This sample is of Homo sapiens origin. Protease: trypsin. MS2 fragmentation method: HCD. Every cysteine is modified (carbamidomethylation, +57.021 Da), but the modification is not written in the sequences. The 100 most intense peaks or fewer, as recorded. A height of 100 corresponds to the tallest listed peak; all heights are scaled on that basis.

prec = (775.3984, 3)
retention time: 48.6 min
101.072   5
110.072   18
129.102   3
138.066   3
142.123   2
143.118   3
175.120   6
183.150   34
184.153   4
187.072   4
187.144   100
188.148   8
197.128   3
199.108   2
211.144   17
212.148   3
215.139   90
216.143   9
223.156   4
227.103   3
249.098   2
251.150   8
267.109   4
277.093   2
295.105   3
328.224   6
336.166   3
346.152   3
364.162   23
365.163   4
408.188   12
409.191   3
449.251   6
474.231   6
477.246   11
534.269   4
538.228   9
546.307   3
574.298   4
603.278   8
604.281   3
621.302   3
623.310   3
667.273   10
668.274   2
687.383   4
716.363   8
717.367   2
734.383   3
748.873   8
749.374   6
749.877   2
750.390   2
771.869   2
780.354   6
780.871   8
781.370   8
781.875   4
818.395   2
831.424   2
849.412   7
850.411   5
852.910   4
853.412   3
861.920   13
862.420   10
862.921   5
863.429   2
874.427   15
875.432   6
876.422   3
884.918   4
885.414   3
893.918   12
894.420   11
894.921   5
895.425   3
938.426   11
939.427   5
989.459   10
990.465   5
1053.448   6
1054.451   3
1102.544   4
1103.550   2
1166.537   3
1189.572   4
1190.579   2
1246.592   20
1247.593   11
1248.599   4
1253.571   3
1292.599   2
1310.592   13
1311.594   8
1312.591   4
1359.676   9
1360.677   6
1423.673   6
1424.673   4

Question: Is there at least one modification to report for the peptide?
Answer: Yes. To be listed: oxidation on M19.

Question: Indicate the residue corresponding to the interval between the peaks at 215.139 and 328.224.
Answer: They sit 113.085 apart, and that matches leucine or isoleucine (L/I) (residue mass 113.084).

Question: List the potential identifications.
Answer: TLLPIPEHLGSLDGTLESM[+15.9949]ER (confidence 99%)

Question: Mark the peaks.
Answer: 175.120 is y1+ +R; 538.228 is y4+ +SM[+15.9949]E; 667.273 is y5+ +E; 780.354 is y6+ +L; 938.426 is y8+ +GT; 1053.448 is y9+ +D; 1166.537 is y10+ +L; 1253.571 is y11+ +S; 1310.592 is y12+ +G; 1423.673 is y13+ +L; 780.871 is y14++ +H; 893.918 is y16++ +PE; 215.139 is b2+ +TL; 328.224 is b3+ +L; 474.231 is y4-CH4SO+; 603.278 is y5-CH4SO+; 716.363 is y6-CH4SO+; 874.427 is y8-CH4SO+; 989.459 is y9-CH4SO+; 1102.544 is y10-CH4SO+; 1189.572 is y11-CH4SO+; 1246.592 is y12-CH4SO+; 1359.676 is y13-CH4SO+; 748.873 is y14-CH4SO++; 771.869 is y14-H2O++; 861.920 is y16-CH4SO++; 884.918 is y16-H2O++; 197.128 is b2-H2O+; 187.144 is a2+; 183.150 is internal-LP-CO; 199.108 is internal-PE-CO; 211.144 is internal-LP; 223.156 is internal-HL-CO; 227.103 is internal-PE; 249.098 is internal-EH-H2O; 251.150 is internal-HL; 267.109 is internal-EH; 346.152 is internal-PEH-H2O; 364.162 is internal-PEH; 477.246 is internal-IPEH; 534.269 is internal-PEHLG; 574.298 is internal-PIPEH; 621.302 is internal-PEHLGS; 687.383 is internal-PIPEHL; 110.072 is immonium H; 184.153 is internal-LP-CO 13C; 188.148 is a2+ 13C; 212.148 is internal-LP 13C; 216.143 is b2+ 13C; 365.163 is internal-PEH 13C; 604.281 is y5-CH4SO+ 13C; 668.274 is y5+ 13C; 717.367 is y6-CH4SO+ 13C; 749.374 is y14-CH4SO++ 13C; 749.877 is y14-CH4SO++ 13C2; 781.370 is y14++ 13C; 781.875 is y14++ 13C2; 862.420 is y16-CH4SO++ 13C; 862.921 is y16-CH4SO++ 13C2; 863.429 is y16-CH4SO++ 13C3; 875.432 is y8-CH4SO+ 13C; 885.414 is y16-H2O++ 13C; 894.420 is y16++ 13C; 894.921 is y16++ 13C2; 895.425 is y16++ 13C3; 939.427 is y8+ 13C; 990.465 is y9-CH4SO+ 13C; 1054.451 is y9+ 13C; 1103.550 is y10-CH4SO+ 13C; 1190.579 is y11-CH4SO+ 13C; 1247.593 is y12-CH4SO+ 13C; 1248.599 is y12-CH4SO+ 13C2; 1311.594 is y12+ 13C; 1312.591 is y12+ 13C2; 1360.677 is y13-CH4SO+ 13C; 1424.673 is y13+ 13C

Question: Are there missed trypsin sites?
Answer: Zero missed sites.

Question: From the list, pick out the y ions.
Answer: y1, y4, y5, y6, y8, y9, y10, y11, y12, y13, y14 and y16.